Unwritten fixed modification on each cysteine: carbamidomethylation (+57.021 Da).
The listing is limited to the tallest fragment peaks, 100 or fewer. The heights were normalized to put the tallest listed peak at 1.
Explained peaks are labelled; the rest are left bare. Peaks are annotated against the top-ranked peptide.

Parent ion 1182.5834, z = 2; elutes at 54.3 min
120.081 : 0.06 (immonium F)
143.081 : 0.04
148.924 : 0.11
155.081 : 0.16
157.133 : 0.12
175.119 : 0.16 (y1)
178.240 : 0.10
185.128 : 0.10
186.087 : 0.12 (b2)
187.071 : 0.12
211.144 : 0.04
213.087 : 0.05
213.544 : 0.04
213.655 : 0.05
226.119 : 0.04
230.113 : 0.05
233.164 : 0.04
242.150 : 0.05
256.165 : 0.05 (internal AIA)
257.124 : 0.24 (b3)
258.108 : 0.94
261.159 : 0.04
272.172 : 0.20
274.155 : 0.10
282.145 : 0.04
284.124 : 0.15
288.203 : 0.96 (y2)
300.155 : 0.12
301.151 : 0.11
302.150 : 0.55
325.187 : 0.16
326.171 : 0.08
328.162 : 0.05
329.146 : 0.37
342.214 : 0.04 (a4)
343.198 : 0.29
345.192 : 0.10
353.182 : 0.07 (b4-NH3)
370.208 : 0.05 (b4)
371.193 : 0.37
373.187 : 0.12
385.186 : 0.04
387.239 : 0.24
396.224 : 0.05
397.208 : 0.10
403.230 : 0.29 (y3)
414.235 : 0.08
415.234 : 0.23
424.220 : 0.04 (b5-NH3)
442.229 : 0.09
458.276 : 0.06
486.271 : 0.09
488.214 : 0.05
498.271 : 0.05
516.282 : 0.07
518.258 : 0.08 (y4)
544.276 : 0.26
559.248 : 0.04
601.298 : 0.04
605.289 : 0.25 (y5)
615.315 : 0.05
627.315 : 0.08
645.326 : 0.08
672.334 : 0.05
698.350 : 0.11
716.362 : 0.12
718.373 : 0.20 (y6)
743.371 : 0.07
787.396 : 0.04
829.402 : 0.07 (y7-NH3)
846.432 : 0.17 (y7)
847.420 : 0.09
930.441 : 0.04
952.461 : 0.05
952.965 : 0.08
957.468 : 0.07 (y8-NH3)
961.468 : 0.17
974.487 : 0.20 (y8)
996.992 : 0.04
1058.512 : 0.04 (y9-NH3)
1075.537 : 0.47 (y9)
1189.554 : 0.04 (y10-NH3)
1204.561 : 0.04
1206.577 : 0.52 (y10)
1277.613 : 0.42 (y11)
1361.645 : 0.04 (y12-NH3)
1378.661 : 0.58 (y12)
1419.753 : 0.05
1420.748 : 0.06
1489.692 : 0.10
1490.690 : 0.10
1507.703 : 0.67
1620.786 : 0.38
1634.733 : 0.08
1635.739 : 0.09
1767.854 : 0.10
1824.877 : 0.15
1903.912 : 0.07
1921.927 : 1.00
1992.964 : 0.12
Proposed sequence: ANAIAP[Oxidation]GFIDTAMTQQLSDDIR
Confidence: 99%
Chemical formula: C100H162N28O36S | Matched intensity: 34% | Bond coverage: 15 of 21 | Source protein: 3-oxoacyl-[acyl-carrier-protein] reductase (fabG, A0A2M8M3H7) | Protein positions: 181-202 | Protein's organism: Prevotella intermedia

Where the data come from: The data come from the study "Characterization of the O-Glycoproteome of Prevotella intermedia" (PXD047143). The origin of the sample is Prevotella intermedia ATCC 25611 = DSM 20706. Experimental condition: strain: ATCC 25611. Cleavage enzyme: trypsin. MS2 spectra: HCD, acquired on Orbitrap Fusion Lumos.